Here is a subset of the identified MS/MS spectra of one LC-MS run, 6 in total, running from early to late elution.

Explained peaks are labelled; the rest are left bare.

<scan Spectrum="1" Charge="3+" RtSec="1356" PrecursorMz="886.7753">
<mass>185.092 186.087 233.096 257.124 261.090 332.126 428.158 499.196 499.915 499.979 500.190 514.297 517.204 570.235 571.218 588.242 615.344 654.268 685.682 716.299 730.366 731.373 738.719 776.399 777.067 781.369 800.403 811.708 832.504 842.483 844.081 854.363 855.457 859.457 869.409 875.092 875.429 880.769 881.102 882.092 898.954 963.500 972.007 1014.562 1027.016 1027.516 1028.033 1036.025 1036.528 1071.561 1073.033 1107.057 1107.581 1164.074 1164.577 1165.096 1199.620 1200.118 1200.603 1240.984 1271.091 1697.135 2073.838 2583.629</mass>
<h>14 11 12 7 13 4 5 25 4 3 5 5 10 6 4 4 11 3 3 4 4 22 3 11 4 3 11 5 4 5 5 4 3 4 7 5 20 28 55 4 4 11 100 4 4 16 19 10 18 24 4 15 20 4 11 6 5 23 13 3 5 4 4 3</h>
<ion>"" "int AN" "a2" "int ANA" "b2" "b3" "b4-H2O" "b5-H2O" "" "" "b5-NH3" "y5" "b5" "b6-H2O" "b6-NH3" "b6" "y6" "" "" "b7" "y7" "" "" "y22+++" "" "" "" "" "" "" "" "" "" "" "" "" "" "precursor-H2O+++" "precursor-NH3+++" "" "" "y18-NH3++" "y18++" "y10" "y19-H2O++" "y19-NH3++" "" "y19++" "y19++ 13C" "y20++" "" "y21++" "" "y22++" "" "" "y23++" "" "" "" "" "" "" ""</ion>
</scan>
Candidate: EMANAAQPEESTKKEGVKDTPQAAK [90%]
PTMs: none
Mass error: +2.8 ppm

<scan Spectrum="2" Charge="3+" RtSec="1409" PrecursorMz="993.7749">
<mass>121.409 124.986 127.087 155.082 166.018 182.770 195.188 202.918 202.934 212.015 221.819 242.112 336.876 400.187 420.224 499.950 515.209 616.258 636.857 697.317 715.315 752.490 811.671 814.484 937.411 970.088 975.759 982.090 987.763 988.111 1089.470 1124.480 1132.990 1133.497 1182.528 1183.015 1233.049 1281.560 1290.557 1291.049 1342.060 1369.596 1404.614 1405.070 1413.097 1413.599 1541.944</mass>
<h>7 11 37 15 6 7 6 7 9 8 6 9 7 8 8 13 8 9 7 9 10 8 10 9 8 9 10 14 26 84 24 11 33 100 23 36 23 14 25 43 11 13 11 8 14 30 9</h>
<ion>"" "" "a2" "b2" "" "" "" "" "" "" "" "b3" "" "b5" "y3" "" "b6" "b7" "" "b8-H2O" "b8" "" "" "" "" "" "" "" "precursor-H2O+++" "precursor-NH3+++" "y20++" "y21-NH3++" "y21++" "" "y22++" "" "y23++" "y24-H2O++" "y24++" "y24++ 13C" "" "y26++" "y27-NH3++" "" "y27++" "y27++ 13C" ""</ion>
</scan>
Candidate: GPSGTDTVSGQSNSGNNGNNGKEREDSWK [90%]
PTMs: none
Mass error: +1.4 ppm

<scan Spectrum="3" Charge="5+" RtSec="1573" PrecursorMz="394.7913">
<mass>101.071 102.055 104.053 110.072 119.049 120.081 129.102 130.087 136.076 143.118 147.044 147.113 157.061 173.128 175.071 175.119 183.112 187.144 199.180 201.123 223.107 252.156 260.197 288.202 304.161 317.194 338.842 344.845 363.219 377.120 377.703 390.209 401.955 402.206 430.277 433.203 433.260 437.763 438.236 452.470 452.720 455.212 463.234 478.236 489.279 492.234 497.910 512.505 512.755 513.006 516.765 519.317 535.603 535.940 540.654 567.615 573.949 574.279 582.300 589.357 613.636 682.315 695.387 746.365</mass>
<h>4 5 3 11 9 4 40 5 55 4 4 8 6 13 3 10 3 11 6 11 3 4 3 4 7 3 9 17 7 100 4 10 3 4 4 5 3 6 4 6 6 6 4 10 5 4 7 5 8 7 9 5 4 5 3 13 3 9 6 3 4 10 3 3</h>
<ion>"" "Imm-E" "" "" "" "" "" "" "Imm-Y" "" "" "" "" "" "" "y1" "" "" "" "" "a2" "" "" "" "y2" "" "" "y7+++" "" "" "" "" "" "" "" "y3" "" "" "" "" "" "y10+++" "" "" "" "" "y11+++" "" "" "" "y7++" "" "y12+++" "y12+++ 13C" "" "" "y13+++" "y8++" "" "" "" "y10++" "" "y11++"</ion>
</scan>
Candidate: YSDIKSEDERWKEER [99%]
PTMs: none
Mass error: +1.2 ppm

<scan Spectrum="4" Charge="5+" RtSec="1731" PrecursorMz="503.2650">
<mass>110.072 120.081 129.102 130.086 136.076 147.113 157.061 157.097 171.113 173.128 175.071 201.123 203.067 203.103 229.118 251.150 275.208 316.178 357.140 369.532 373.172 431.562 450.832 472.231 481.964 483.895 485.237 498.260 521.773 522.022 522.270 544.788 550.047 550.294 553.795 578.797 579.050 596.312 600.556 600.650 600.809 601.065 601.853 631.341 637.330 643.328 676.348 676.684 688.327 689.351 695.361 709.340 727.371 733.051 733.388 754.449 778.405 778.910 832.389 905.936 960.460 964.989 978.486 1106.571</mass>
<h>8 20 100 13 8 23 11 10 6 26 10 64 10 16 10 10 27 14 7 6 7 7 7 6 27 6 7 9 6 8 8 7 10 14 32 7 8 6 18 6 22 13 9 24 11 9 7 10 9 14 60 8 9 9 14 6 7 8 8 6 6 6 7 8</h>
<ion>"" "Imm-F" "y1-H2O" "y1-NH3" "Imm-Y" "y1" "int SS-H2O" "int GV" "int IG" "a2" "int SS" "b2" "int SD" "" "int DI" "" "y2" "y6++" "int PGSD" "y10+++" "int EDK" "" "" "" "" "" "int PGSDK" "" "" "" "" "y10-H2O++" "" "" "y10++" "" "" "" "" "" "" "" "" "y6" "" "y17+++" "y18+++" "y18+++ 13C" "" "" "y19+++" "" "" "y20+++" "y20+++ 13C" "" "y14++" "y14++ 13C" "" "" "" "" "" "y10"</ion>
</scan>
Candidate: LSDIGVEDKSSFKPYSKPGSDKK [90%]
PTMs: none
Mass error: +1.2 ppm

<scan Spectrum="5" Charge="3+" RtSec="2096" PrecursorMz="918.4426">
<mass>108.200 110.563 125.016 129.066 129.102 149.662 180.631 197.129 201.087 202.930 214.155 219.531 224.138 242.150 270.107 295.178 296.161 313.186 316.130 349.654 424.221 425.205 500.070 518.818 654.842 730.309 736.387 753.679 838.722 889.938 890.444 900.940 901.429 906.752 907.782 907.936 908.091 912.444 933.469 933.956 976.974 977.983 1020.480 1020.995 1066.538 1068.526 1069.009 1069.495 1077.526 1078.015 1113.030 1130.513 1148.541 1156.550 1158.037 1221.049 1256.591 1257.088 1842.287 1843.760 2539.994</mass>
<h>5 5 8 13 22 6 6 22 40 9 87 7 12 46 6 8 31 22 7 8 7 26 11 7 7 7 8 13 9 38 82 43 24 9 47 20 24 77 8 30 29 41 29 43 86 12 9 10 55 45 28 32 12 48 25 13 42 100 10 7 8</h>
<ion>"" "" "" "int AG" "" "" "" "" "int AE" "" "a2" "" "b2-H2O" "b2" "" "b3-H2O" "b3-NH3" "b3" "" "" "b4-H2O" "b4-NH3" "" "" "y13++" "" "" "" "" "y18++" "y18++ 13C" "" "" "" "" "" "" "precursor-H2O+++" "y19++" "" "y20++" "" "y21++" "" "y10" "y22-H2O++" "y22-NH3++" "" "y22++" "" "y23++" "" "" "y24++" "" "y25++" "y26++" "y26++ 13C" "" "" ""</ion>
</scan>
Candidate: QIAESANSSSPQSSAGGKPAMSYASALR [90%]
PTMs: none
Mass error: -1.0 ppm

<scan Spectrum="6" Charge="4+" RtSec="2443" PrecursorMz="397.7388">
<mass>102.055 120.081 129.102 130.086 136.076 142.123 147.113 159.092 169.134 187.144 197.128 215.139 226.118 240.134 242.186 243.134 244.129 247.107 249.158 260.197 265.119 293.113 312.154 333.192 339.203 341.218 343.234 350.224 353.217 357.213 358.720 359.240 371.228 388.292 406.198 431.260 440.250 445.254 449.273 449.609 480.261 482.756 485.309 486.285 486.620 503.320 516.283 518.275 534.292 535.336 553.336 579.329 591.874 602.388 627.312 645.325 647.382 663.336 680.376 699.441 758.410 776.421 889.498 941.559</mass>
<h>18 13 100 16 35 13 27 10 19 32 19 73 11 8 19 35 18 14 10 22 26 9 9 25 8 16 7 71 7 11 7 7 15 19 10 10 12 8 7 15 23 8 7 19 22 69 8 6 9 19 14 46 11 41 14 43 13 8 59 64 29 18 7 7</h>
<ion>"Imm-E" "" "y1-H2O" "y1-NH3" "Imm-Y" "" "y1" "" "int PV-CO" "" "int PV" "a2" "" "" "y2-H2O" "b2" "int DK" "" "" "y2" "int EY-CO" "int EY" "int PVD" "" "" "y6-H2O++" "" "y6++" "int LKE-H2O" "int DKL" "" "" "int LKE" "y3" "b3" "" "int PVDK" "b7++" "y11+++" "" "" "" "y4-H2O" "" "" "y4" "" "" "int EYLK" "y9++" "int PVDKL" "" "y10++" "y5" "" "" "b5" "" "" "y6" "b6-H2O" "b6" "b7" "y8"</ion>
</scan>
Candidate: LEYLKELPVDKLK [99%]
PTMs: none
Mass error: -1.4 ppm

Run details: The sample analysed here came from Homo sapiens. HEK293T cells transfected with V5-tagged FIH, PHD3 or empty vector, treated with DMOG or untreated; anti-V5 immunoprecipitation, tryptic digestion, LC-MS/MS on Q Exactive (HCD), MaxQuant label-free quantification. Experimental condition: strain: HEK293T; medium: DMEM with 10% fetal calf serum and 2 mM glutamine; method: Q Exactive, HCD, label-free. Peptides were produced with trypsin as the protease. Method used for fragmentation: HCD.